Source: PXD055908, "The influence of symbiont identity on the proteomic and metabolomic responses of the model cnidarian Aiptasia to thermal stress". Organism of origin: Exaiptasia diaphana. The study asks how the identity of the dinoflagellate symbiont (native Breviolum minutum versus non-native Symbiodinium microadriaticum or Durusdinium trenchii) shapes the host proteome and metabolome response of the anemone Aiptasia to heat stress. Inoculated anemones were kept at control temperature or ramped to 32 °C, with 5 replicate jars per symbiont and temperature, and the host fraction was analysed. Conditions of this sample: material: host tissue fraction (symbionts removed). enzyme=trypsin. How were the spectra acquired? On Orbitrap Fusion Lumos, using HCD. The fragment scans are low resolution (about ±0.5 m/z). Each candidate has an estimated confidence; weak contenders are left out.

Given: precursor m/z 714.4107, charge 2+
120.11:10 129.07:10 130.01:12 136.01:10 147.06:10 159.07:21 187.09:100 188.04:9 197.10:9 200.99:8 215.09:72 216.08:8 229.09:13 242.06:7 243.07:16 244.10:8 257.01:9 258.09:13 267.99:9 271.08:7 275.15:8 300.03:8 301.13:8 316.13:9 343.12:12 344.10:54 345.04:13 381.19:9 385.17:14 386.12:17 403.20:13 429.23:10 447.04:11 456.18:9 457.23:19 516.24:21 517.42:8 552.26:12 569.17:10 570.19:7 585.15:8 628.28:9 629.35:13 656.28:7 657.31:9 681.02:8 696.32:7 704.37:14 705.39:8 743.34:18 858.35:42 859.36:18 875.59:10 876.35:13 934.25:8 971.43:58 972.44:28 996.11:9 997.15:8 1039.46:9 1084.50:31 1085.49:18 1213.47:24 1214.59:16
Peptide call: TLEIIDNLLQQK
Match confidence: 99%
Other candidates: none
Modified residues: none
Share of listed intensity explained: 68%
From protein: Glutathione S-transferase (A0A913YUY3)
Protein positions: 133-144
Species: Exaiptasia diaphana
Neutral mass: 1426.807 Da
Residues whose order the peaks leave open: T1-L2
Fragment assignments:
| m/z | ion |
|---|---|
| 129.07 | y1-H2O |
| 130.01 | y1-NH3 |
| 147.06 | y1 |
| 187.09 | a2 |
| 197.10 | b2-H2O |
| 215.09 | b2 |
| 257.01 | y2-H2O |
| 258.09 | y2-NH3 |
| 275.15 | y2 |
| 316.13 | a3 |
| 344.10 | b3 |
| 385.17 | y3-H2O |
| 386.12 | y3-NH3 |
| 403.20 | y3 |
| 429.23 | a4 |
| 457.23 | b4 |
| 516.24 | y4 |
| 517.42 | y4 isotope |
| 552.26 | b5-H2O |
| 629.35 | y5 |
| 657.31 | a6 |
| 743.34 | y6 |
| 858.35 | y7 |
| 859.36 | y7 isotope |
| 971.43 | y8 |
| 972.44 | y8 isotope |
| 1084.50 | y9 |
| 1085.49 | y9 isotope |
| 1213.47 | y10 |
| 1214.59 | y10 isotope |